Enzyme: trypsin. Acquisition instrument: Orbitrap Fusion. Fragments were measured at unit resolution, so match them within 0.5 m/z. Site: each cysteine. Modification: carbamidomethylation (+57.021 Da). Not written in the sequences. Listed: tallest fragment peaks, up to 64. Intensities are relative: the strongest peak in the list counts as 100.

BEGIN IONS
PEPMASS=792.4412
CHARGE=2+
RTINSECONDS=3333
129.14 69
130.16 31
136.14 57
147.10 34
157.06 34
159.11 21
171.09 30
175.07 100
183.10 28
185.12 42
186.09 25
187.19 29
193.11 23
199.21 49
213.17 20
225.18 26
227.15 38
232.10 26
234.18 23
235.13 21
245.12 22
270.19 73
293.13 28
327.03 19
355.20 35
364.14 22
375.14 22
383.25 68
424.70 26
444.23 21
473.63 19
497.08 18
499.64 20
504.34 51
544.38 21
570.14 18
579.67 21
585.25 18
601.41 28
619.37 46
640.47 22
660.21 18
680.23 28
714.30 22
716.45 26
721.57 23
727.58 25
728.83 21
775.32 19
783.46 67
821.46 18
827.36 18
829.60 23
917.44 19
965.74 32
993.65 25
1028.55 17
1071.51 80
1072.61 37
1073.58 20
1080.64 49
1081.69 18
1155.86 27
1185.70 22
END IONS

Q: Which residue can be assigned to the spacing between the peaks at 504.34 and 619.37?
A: The peaks are 115.03 apart, matching aspartate (D) with residue mass 115.03.

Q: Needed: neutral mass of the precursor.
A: 1582.868 Da. Working: subtract the proton mass 1.00728 from the m/z, then multiply by 2.

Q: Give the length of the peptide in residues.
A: 14 residues in total.

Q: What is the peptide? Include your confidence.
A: GVILIPTRDDELSR
Conf.: secure, 99%
Close rivals: none found

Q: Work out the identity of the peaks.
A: 129.14 a2; 157.06 b2; 175.07 y1; 245.12 y2-17; 270.19 b3; 375.14 y3; 383.25 b4; 504.34 y4; 601.41 y10^2+ or y5-18; 619.37 y5; 783.46 precursor-18^2+; 965.74 b9; 1080.64 b10; 1081.69 b10 isotope

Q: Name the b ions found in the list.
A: b2, b3, b4, b9 and b10.